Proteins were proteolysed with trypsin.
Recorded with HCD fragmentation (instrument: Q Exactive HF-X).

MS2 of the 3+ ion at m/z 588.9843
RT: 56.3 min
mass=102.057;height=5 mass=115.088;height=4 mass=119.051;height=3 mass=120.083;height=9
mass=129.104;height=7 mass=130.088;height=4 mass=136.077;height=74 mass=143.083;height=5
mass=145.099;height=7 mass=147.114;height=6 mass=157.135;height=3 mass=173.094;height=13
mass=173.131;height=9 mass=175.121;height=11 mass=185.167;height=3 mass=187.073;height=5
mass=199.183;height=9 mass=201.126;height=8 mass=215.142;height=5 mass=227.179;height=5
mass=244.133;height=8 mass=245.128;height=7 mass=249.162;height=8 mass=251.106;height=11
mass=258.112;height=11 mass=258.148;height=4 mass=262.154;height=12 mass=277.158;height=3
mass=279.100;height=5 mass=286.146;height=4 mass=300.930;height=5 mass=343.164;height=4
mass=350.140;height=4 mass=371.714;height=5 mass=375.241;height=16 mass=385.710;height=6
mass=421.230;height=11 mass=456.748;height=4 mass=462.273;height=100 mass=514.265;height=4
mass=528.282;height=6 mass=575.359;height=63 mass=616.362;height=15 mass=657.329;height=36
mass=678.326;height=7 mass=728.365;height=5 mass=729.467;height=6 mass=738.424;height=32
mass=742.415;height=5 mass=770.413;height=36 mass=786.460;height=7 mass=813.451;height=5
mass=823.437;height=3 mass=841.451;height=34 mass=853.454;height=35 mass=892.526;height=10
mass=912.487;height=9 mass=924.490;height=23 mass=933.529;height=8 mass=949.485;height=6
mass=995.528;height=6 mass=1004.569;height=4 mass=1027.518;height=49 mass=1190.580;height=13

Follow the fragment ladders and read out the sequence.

The neutral mass of the precursor (m/z 588.9843, 3+) is 1763.931 Da.

y-ion ladder, read starting at the C-terminus, from H2O plus a proton (19.018):
y1 175.121: +156.103 = R
y2 262.154: +87.033 = S
y3 375.241: +113.087 = L/I
y4 462.273: +87.032 = S
y5 575.359: +113.086 = L/I
y6 738.424: +163.065 = Y
y7 853.454: +115.030 = D
y8 924.490: +71.036 = A
y9 995.528: +71.038 = A
Subtracting the last y ion from MH+: 769.41 = a stretch of undetermined residues

For the b series, read from the N-terminus and start from a proton (1.007):
b ion 528.282: +527.275 = a stretch of undetermined residues
b ion 657.329: +129.047 = E
b ion 770.413: +113.084 = L/I
b ion 841.451: +71.038 = A
b ion 912.487: +71.036 = A
b ion 1027.518: +115.031 = D
b ion 1190.580: +163.062 = Y

Together the steps give <527.275>ELAADYLSLSR, with each open stretch written as its mass. Each L may be isoleucine.

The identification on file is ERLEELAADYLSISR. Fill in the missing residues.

ERLE weighs 527.270, for the gap of 527.275.
Calculated mass 1763.905 Da; observed 1763.931 Da.

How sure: 99%
Peak annotations: 102.057 = a1; 115.088 = int AA-CO; 136.077 = immonium Y; 143.083 = int AA; 173.131 = int LS-CO; 175.121 = y1; 187.073 = int AD; 201.126 = int LS; 245.128 = y2-NH3; 249.162 = int YL-CO; 251.106 = int DY-CO; 258.112 = int AAD; 262.154 = y2; 277.158 = int YL; 279.100 = int DY; 350.140 = int ADY; 375.241 = y3; 385.710 = b6 2+; 421.230 = b7 2+; 456.748 = b8 2+; 462.273 = y4; 514.265 = b9 2+; 528.282 = b4; 575.359 = y5; 657.329 = b5; 738.424 = y6; 742.415 = a6; 770.413 = b6; 813.451 = a7; 823.437 = b7-H2O; 841.451 = b7; 853.454 = y7; 912.487 = b8; 924.490 = y8; 995.528 = y9; 1027.518 = b9; 1190.580 = b10
Looks chimeric with: TAAFGLPMLQK (2+, m/z 588.83): 147.114 = y1; 173.094 = b2; 244.133 = b3; 786.460 = y7; 933.529 = y8; 1004.569 = y9